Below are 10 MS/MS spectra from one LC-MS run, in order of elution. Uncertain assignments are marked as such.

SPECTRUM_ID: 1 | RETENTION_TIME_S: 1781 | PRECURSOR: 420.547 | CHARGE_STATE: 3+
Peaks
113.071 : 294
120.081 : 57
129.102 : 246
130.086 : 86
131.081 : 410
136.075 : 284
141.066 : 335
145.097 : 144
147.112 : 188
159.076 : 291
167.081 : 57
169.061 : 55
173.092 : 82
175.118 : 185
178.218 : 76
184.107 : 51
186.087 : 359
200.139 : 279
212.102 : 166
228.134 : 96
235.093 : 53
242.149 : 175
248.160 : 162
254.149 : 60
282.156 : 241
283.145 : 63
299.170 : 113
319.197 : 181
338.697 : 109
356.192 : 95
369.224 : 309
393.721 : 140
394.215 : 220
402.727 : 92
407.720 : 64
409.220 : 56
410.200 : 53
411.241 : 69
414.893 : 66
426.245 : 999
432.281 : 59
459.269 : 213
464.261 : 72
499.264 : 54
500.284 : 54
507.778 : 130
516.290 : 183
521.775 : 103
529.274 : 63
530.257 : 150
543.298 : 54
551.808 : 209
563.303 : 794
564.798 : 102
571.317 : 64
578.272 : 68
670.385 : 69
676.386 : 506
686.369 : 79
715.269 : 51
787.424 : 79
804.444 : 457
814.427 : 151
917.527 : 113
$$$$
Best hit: MADKD(-h2o)GDLIATK (unlikely) or MADKDGD(-h2o)LIATK (unlikely)
These differ only in where the modification sits.
Interpreted peaks, assuming the first:
ion	m/z
y1-H2O+	129.10
y1-NH3+	130.09
y1+	147.11
y2+	248.16
y3+	319.20
y8++	407.72
y4+	432.28
y10++	529.27
y11++	564.80
b7+	715.27
y8+	814.43

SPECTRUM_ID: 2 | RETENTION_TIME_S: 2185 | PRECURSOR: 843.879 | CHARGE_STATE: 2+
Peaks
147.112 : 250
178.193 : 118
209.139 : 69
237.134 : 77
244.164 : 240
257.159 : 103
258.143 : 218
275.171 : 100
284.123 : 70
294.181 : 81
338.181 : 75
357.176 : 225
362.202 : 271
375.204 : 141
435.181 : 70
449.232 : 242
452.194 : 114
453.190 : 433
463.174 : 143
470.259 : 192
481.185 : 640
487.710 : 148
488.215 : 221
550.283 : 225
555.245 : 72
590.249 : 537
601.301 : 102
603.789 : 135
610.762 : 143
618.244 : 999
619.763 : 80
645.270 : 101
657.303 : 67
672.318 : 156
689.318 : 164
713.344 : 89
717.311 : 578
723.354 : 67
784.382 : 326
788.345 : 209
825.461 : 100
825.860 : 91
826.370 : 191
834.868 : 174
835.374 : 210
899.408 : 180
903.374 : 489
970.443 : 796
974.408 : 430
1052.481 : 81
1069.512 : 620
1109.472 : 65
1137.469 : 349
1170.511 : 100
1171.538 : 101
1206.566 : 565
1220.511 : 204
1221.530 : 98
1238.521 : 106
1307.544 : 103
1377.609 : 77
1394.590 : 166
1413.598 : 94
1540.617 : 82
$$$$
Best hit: C(pyrocam)LSHHVADAYTSSQK (likely)
Interpreted peaks:
ion	m/z
y1+	147.11
HV-CO internal	209.14
HV internal	237.13
y2-H2O+	257.16
y2-NH3+	258.14
y2+	275.17
LSH internal	338.18
VADA internal	357.18
y3+	362.20
y4+	449.23
b8++	452.19
a4+	453.19
b4-H2O+	463.17
b4+	481.19
b9++	487.71
y5+	550.28
a5+	590.25
y11++	603.79
b11-H2O++	610.76
b5+	618.24
b11++	619.76
y12++	672.32
a6+	689.32
y6+	713.34
b6+	717.31
y7+	784.38
b7+	788.35
prec-H2O++	834.87
prec-H2O++ isotope	835.37
y8+	899.41
b8+	903.37
y9+	970.44
b9+	974.41
y10-NH3+	1052.48
y10+	1069.51
a10+	1109.47
b10+	1137.47
y11+	1206.57
b11-H2O+	1220.51
b11+	1238.52
b12-H2O+	1307.54

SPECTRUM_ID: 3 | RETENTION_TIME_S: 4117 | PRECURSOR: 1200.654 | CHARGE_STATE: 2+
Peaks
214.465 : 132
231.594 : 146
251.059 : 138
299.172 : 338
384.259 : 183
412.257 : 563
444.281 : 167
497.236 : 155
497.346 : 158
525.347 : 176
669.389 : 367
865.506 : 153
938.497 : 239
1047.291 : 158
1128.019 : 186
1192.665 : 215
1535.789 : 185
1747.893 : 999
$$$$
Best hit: IANLLKPDKEIVQD(-h2o)GDHMIIR (unlikely) or IANLLKPDKEIVQDGD(-h2o)HMIIR (unlikely)
These differ only in where the modification sits.
Interpreted peaks, assuming the first:
ion	m/z
b3+	299.17
y3-NH3+	384.26
b4+	412.26
a5+	497.35
b5+	525.35
y5+	669.39
b8+	865.51
y16++	938.50
y13+	1535.79
y15+	1747.89

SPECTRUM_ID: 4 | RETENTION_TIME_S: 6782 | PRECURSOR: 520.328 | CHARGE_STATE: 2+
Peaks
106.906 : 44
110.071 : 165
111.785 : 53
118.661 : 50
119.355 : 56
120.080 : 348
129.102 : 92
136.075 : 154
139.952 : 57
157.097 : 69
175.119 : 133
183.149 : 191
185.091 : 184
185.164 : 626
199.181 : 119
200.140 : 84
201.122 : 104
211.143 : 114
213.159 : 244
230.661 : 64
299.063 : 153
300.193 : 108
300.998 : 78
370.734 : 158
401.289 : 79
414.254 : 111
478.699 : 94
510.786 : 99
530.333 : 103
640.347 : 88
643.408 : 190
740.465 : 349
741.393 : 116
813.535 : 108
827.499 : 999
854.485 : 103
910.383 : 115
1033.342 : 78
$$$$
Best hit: VISPLELIR (confident)
Interpreted peaks:
ion	m/z
SP-CO internal	157.10
y1+	175.12
PL-CO internal	183.15
SP internal	185.09
a2+	185.16
IS internal	201.12
PL internal	211.14
b2+	213.16
b3+	300.19
y6++	370.73
y3+	401.29
y7++	414.25
y4+	530.33
y5+	643.41
y6+	740.47
y7+	827.50

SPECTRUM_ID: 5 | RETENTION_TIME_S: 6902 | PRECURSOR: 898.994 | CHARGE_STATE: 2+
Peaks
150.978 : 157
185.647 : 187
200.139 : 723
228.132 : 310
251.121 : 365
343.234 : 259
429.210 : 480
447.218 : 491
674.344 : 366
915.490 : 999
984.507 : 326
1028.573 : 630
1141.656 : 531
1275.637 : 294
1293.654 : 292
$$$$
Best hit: NISNNLLIGAINIENGK (probable)
Interpreted peaks:
ion	m/z
a2+	200.14
b2+	228.13
b4+	429.21
y4+	447.22
y6+	674.34
y9+	915.49
y10+	1028.57
y11+	1141.66

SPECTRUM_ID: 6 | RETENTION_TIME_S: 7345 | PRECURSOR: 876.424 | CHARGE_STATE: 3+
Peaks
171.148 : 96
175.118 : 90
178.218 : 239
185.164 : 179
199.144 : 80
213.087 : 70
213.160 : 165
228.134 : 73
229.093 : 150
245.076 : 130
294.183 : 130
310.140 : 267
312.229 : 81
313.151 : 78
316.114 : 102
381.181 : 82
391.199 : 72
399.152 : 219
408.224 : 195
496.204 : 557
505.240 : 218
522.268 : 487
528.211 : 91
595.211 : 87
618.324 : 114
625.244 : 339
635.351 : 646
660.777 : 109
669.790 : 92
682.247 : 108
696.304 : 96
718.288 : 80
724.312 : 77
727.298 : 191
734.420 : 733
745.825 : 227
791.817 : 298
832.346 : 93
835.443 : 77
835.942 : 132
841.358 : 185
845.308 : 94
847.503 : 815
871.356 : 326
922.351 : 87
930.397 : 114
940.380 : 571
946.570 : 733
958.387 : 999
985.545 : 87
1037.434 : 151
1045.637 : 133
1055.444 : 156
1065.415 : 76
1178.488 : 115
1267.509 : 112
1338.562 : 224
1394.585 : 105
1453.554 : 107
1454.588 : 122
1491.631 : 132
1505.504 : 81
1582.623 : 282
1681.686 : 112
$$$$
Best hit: IYSHD(-h2o)GTDSPPDADEVVIVLNNFK (unlikely) or IYSHDGTD(-h2o)SPPDADEVVIVLNNFK (unlikely) or IYSHDGT(-h2o)DSPPDADEVVIVLNNFK (unlikely) or IYS(-h2o)HDGTDSPPDADEVVIVLNNFK (unlikely)
These differ only in where the modification sits.
Interpreted peaks, assuming the first:
ion	m/z
VV-CO internal	171.15
VI-CO internal	185.16
VV internal	199.14
PD internal	213.09
VI internal	213.16
LN internal	228.13
NN internal	229.09
DE internal	245.08
y2+	294.18
PPD internal	310.14
VVI internal	312.23
ADE internal	316.11
y3-NH3+	391.20
PDAD internal	399.15
y3+	408.22
PPDAD internal	496.20
y4-NH3+	505.24
y4+	522.27
y5-NH3+	618.32
PPDADE internal	625.24
y5+	635.35
b13-H2O++	660.78
b13++	669.79
b14-H2O++	718.29
b14++	727.30
y6+	734.42
b15++	791.82
b16-H2O++	832.35
y15++	835.44
y15++ isotope	835.94
b16++	841.36
y7+	847.50
b8+	871.36
a9+	930.40
b9-H2O+	940.38
y8+	946.57
b9+	958.39
b10-H2O+	1037.43
y9+	1045.64
b10+	1055.44
b12+	1267.51
b13+	1338.56
b15+	1582.62
b16+	1681.69

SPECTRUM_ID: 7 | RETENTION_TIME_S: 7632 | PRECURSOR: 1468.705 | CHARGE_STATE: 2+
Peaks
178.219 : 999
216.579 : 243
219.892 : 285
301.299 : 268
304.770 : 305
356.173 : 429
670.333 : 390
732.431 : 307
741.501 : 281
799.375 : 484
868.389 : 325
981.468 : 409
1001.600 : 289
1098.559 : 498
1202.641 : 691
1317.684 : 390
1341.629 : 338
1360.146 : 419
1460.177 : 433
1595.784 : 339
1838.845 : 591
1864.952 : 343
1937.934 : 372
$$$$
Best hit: FAHTNVESLVNEYDDNGEGIILFRPS (probable)
Interpreted peaks:
ion	m/z
b3+	356.17
b6+	670.33
y6+	732.43
b7+	799.38
b8-H2O+	868.39
b9-H2O+	981.47
b10+	1098.56
y11+	1202.64
y12+	1317.68
b12+	1341.63
prec-NH3++	1460.18
y14+	1595.78
y16+	1838.85
y17+	1937.93

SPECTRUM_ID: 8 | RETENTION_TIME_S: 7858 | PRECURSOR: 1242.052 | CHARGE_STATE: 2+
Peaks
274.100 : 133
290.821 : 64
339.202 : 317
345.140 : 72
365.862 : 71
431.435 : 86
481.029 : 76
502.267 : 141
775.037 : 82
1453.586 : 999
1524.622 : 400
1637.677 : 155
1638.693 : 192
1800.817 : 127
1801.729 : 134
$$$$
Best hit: SDAAPLQYLAPYSGC(cam)SMGEYFR (possible)
Interpreted peaks:
ion	m/z
b3+	274.10
PLQ internal	339.20
b4+	345.14
PLQY internal	502.27
y12+	1453.59
y13+	1524.62

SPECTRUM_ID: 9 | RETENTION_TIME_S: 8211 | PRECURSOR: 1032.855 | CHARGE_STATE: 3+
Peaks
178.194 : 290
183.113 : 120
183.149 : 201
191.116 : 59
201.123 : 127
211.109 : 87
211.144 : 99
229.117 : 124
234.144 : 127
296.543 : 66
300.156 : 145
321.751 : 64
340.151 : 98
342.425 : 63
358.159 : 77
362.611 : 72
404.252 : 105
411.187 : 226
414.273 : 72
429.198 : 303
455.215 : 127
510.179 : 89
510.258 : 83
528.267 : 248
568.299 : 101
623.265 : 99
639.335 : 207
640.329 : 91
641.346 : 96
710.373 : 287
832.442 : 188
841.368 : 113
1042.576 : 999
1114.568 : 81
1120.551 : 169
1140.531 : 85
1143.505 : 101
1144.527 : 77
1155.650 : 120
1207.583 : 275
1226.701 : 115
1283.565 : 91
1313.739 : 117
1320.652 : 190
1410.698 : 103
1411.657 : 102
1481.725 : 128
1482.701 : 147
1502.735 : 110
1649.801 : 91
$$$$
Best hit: EVEAVIPDHC(cam)IFASNTSALPIS(fo)EIAAVSK (probable)
Interpreted peaks:
ion	m/z
IP-CO internal	183.15
a2+	201.12
b2-H2O+	211.11
IP internal	211.14
b2+	229.12
y2+	234.14
VEA internal	300.16
b3-H2O+	340.15
b3+	358.16
y4+	404.25
b4-H2O+	411.19
b4+	429.20
PIS(fo)E internal	455.22
PDHC(cam) internal	510.18
b5-H2O+	510.26
b5+	528.27
PIS(fo)EI internal	568.30
PDHC(cam)I internal	623.27
PIS(fo)EIA internal	639.34
b6+	641.35
y8+	832.44
y10+	1042.58
y11+	1155.65
y12+	1226.70
y13+	1313.74
b12+	1410.70
b13+	1481.73

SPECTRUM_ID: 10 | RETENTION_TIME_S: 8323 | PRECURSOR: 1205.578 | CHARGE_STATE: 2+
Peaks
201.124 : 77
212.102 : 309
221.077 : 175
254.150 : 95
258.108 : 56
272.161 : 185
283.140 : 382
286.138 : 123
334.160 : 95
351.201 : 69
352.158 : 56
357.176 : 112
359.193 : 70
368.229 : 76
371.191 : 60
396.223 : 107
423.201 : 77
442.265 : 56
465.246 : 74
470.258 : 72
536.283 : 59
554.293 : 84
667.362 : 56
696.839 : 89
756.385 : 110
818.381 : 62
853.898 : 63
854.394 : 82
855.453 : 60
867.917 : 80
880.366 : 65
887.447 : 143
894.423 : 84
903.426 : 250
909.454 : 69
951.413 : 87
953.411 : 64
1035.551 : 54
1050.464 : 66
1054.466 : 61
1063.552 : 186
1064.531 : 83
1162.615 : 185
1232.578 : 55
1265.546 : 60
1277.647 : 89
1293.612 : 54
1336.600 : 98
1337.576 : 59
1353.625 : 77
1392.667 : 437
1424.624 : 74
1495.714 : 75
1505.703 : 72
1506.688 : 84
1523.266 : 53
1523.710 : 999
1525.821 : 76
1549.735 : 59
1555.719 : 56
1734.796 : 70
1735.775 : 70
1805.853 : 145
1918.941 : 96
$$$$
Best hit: VADALTNAVAHVDDMPNALSALSD (confident)
Interpreted peaks:
ion	m/z
LS internal	201.12
PN internal	212.10
y2+	221.08
ALS-H2O internal	254.15
ADA internal	258.11
ALS internal	272.16
PNA internal	283.14
b3+	286.14
y3+	334.16
HVD internal	352.16
b4+	357.18
SALS internal	359.19
ADAL internal	371.19
PNAL internal	396.22
a5+	442.27
b5+	470.26
PNALSA internal	554.29
b14++	696.84
b8+	756.39
y17-H2O++	854.39
b9+	855.45
b17++	867.92
y9+	887.45
b18-H2O++	894.42
b18++	903.43
b10-NH3+	909.45
a11+	1035.55
b11+	1063.55
b12+	1162.62
b13+	1277.65
b14+	1392.67
a15+	1495.71
b15-H2O+	1505.70
b15-NH3+	1506.69
b15+	1523.71
y15+	1555.72
b17+	1734.80
b18+	1805.85
b19+	1918.94

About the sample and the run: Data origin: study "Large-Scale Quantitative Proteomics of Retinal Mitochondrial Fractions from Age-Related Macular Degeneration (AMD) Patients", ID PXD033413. Taxonomy: Homo sapiens. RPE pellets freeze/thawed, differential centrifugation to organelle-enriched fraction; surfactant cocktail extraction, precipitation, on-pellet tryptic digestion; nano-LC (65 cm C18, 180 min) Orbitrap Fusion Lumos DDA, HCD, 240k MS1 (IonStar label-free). The digest was prepared with trypsin. The measurements were made on Orbitrap Fusion Lumos.